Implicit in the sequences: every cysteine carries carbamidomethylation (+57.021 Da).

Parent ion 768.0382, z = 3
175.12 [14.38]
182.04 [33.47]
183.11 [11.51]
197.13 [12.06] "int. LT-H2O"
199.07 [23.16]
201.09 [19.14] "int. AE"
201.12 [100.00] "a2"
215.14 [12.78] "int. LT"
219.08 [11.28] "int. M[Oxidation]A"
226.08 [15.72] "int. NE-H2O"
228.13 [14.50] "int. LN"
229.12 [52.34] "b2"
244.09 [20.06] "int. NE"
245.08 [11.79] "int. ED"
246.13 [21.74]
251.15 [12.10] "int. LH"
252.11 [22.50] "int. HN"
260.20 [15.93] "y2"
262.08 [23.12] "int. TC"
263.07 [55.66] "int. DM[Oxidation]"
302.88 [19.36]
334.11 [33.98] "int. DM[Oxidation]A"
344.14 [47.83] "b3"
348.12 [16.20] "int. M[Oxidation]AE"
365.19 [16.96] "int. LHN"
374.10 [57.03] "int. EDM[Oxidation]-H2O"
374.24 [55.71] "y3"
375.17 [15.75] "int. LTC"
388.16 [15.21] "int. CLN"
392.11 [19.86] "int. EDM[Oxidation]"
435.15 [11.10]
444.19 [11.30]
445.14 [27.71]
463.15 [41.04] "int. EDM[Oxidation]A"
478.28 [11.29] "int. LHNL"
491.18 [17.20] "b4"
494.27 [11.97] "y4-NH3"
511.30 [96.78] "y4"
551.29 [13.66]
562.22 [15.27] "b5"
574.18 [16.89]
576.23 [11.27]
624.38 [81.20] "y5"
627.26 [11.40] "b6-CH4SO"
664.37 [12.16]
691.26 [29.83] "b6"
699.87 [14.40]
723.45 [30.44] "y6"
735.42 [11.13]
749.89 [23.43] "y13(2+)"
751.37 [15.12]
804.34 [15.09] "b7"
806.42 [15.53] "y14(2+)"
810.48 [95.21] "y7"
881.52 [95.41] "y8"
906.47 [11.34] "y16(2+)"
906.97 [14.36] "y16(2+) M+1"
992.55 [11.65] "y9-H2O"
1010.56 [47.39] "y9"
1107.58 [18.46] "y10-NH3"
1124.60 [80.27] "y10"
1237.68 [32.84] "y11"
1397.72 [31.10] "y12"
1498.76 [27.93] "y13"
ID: VEDM[Oxidation]AELTCLNEASVLHNLK
Confidence in the match: confident
Alternative assignments: none
Modified residues: oxidation on M4
Calculated monoisotopic mass: 2301.0981 Da
Precursor error: -2.3 ppm
Bonds covered: 17 of 19
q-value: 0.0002
Order not shown by the fragments: V1-E2, L19-K20

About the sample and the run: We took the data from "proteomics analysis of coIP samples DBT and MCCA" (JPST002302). The analysed material came from Mus musculus. Protease: trypsin. Instrument used: Q Exactive. Fragmentation used: HCD.